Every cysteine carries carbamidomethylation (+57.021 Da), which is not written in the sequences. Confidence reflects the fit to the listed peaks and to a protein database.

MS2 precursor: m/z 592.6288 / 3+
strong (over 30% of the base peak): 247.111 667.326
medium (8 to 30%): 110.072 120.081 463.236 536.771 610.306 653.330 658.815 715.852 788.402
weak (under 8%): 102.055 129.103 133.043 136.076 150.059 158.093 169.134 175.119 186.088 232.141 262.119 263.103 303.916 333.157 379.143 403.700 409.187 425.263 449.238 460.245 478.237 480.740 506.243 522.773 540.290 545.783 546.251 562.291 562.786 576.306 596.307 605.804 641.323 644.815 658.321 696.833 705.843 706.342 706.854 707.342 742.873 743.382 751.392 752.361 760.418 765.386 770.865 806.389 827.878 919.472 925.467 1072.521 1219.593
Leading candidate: QDRFAGLHFFNPVPM
Posterior probability: 99%
Molecular formula: C83H118N22O20S
Precursor mass error: +1.8 ppm
Backbone bonds with an ion: 8 of 14
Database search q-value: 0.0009
Protein match: Hydroxyacyl-coenzyme A dehydrogenase, mitochondrial (Hadh, Q61425)
Observed mass: 1774.865 Da
Cleavage: one end was not made by the enzyme
Residues whose order the peaks leave open: Q1-L7
Peak annotations: 110.072 [H immonium]; 120.081 [F immonium]; 150.059 [y1]; 247.111 [y2]; 262.119 [int(FN)]; 409.187 [int(FFN)]; 463.236 [b8++]; 506.243 [int(FFNP)]; 536.771 [b9++]; 610.306 [b10++]; 658.321 [b11-H2O++]; 658.815 [b11-NH3++]; 667.326 [b11++]; 706.854 [b12-H2O++]; 707.342 [b12-NH3++]; 715.852 [b12++]; 765.386 [b13++]; 788.402 [b7]; 925.467 [b8]; 1219.593 [b10]

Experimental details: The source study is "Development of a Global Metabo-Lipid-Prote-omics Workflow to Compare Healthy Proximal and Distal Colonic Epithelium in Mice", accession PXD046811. Source organism: Mus musculus. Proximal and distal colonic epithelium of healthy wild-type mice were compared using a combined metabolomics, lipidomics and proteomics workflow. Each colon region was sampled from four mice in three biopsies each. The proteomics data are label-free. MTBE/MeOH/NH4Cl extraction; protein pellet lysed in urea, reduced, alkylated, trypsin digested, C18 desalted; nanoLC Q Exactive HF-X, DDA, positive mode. Enzymatic digestion was performed using trypsin. Instrument: Q Exactive HF-X, HCD.